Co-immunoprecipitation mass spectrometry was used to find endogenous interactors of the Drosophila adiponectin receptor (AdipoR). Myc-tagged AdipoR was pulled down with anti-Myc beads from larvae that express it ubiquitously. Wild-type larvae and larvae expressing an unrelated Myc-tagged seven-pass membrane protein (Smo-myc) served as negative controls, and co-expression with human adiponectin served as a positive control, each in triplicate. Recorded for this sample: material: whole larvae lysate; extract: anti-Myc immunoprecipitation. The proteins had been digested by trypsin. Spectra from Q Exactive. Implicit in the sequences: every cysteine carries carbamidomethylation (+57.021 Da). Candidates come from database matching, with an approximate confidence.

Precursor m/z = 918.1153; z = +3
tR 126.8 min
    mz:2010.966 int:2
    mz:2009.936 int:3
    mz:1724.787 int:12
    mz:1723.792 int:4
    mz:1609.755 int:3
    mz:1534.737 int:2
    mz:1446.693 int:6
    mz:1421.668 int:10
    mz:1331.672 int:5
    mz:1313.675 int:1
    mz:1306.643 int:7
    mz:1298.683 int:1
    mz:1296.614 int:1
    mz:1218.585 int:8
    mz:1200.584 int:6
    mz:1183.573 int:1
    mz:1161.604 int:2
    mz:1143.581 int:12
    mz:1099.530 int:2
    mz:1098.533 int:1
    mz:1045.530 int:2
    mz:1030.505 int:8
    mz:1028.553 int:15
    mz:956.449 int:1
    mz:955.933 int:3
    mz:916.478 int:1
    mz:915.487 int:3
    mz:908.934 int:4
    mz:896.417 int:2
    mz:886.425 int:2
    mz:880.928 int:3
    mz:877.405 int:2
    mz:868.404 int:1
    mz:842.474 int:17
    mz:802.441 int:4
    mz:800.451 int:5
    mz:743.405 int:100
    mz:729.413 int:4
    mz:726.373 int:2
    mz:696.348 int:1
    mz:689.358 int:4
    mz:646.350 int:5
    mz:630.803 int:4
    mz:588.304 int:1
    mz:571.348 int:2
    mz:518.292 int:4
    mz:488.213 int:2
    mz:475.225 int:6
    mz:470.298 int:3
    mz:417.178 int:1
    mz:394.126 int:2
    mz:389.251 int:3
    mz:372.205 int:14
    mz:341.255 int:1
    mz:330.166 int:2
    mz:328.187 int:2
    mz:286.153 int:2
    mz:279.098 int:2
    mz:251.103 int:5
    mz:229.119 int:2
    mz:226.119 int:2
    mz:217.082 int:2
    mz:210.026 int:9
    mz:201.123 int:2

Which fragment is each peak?
389.25: y3 +TLR
518.29: y4 +E
646.35: y5 +Q
743.41: y6 +P
372.21: y6 2+
842.47: y7 +V
1028.55: y8 +W
1143.58: y9 +D
1306.64: y10 +Y
1421.67: y11 +D
341.26: b3 +KVI
470.30: b4 +E
571.35: b5 +T
729.41: b7 +GT
800.45: b8 +A
1030.51: b10 +N[Deamidated]D
1218.59: b12 +ST
1331.67: b13 +I
1446.69: b14 +D
1609.76: b15 +Y
1724.79: b16 +D
955.93: b17 2+ +W
2009.94: b18 +V
726.37: y6-NH3
1099.53: b11-H2O
1200.58: b12-H2O
201.12: ID-CO internal
226.12: PQ internal
229.12: ID internal
251.10: DY-CO internal
279.10: DY internal
286.15: WV internal
330.17: TID internal
394.13: DYD internal

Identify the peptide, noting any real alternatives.
KVIETGTAN[Deamidated]DSTIDYDWVPQETLR, probability 98%

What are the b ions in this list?
b3, b4, b5, b7, b8, b10, b12, b13, b14, b15, b16, b17 and b18.

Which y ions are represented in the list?
y3, y4, y5, y6, y7, y8, y9, y10 and y11.

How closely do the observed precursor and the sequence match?
+0.1 ppm, based on a calculated m/z of 918.1152.

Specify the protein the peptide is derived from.
Translocon-associated protein subunit alpha (l(1)G0320, Q9W335), residues 235 to 258.